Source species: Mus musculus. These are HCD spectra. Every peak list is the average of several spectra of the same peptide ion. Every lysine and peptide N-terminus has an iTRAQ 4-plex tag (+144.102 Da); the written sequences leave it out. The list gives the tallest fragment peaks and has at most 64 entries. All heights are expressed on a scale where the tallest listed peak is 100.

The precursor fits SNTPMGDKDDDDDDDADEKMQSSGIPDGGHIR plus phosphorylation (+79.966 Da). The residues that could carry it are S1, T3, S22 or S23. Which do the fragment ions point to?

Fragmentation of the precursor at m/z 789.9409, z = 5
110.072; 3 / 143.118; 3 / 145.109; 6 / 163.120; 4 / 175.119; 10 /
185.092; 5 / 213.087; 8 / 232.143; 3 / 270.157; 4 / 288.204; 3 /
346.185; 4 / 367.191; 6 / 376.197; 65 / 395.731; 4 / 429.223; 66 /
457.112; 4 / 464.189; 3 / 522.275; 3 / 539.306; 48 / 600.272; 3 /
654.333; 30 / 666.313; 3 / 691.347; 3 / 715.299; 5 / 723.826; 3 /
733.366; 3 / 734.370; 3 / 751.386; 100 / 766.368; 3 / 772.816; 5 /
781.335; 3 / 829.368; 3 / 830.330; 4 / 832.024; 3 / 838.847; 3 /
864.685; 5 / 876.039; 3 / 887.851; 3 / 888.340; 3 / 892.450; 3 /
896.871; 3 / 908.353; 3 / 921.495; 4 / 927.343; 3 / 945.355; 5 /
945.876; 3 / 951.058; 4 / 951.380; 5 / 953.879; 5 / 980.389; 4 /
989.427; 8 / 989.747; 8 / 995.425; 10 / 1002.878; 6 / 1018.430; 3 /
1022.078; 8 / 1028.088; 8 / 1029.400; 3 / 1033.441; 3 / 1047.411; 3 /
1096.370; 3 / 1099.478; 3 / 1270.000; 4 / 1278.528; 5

The peptide is SNT(+79.97)PMGDKDDDDDDDADEKMQSSGIPDGGHIR; the site is T3. There is a fit between b1 at 232.143 and b2 at 346.185 and T3, and none between b1 at 232.143 and b2 at 346.185 and S1. Modification at T3 explains b19³⁺ at 864.685, b14²⁺ at 945.355 and b15²⁺ at 1002.878; modification at S22 does not. Agreement with b19³⁺ at 864.685, b14²⁺ at 945.355 and b15²⁺ at 1002.878 is found for T3 but not for S23.

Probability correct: 99%
Assigned peaks: 110.072 H immonium, 145.109 intact tag, 175.119 y1, 185.092 PD-CO internal, 213.087 PD internal, 232.143 b1, 270.157 y5²⁺, 288.204 y2, 346.185 b2, 367.191 y7-H2O²⁺, 376.197 y7²⁺, 429.223 b3-H3PO4, 464.189 PDGGH internal, 522.275 y5-NH3, 539.306 y5, 600.272 b8²⁺, 654.333 y6, 666.313 b10-H3PO4²⁺, 715.299 b10²⁺, 723.826 b11-H3PO4²⁺, 751.386 y7, 772.816 b11²⁺, 781.335 b12-H3PO4²⁺, 829.368 b7-H3PO4, 830.330 b12²⁺, 838.847 b13-H3PO4²⁺, 864.685 b19³⁺, 887.851 b13²⁺, 888.340 b13²⁺ M+1, 921.495 y9, 927.343 b7, 945.355 b14²⁺, 951.058 b21³⁺, 951.380 b21³⁺ M+1, 953.879 b15-H3PO4²⁺, 1002.878 b15²⁺, 1028.088 b24³⁺